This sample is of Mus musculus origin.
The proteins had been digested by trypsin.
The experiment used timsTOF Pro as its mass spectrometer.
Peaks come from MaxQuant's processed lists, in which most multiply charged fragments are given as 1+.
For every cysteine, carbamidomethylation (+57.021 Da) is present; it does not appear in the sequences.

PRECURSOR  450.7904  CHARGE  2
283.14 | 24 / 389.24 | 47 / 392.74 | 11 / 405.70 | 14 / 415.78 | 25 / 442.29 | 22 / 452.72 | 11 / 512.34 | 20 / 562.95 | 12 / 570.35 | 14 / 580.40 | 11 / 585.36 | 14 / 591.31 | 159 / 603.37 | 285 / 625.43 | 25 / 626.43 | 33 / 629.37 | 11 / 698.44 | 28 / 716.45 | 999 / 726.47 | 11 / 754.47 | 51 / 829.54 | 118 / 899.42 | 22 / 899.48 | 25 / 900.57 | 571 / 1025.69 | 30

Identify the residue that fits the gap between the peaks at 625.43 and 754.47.
The match is glutamate (E): gap 129.04, residue mass 129.04.

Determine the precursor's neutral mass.
Take the m/z, subtract 1.00728, multiply what remains by 2, and you get 899.566 Da.

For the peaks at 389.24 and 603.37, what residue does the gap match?
The two peaks differ by 214.13; this matches lysine (K) with hydroxyisobutyrylation, residue mass 214.13.

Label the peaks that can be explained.
389.24 y3
603.37 y4
716.45 y5
829.54 y6
512.34 b4
625.43 b5
754.47 b6
585.36 y4-18
698.44 y5-18
726.47 a6
900.57 parent
570.35 internal LK[hydroxyisobutyryl]LE

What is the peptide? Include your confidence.
ALLK[hydroxyisobutyryl]LEK
Match probability: 0.90

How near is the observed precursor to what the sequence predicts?
Since the calculated m/z is 450.7919, the error works out to -3.2 ppm.

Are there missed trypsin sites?
Zero.

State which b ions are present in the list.
b4, b5 and b6.

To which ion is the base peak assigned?
The m/z 716.45 peak is y5, meaning the last 5 residues (LKLEK), charge 1+.